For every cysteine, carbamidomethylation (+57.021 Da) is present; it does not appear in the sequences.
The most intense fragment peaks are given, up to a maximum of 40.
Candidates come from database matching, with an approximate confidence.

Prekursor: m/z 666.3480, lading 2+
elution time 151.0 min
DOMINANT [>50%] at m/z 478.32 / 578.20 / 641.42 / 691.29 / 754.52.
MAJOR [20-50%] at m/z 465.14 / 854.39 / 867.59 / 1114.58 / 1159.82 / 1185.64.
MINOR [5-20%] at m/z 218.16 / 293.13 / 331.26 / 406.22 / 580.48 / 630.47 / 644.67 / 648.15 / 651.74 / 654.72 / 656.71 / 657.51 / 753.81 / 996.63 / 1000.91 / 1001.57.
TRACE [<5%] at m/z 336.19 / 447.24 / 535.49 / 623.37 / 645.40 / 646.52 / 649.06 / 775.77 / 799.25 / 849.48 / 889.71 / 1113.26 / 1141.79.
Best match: (+43.01)-EYELLYFLAK (strong)
PTMs: carbamylation on the N-terminus
Molecular formula: C65H94N12O18
Error: +0.4 ppm
Backbone bonds with an ion: 9 of 9
Protein's organism: Bacillus subtilis
Neutral mass: 1330.681 Da
Residues whose order the peaks leave open: none
Marked peaks: y(2) (218.16), y(3) (331.26), b(2) (336.19), b(3)-H2O (447.24), b(3) (465.14), y(4) (478.32), b(4) (578.20), y(9)²⁺ (580.48), y(5)-H2O (623.37), y(5) (641.42), precursor-H2O²⁺ (657.51), b(5) (691.29), y(6) (754.52), y(7)-H2O (849.48), b(6) (854.39), y(7) (867.59), y(8) (996.63), b(7) (1001.57), b(8) (1114.58), y(9)-H2O (1141.79), y(9) (1159.82), b(9) (1185.64)

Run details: Sampled organism(s): Bacillus subtilis subsp. subtilis str. 168. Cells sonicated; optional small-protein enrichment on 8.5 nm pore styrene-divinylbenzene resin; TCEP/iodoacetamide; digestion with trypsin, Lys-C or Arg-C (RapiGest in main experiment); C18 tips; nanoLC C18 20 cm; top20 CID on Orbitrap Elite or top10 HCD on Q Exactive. Conditions of this sample: strain: 168 trp+; material: cells; extract: Lys-C digest; method: LTQ Orbitrap Elite, CID. Digestion of the proteins employed trypsin. How were the ions fragmented? By CID. Fragment tolerance: 0.5 m/z.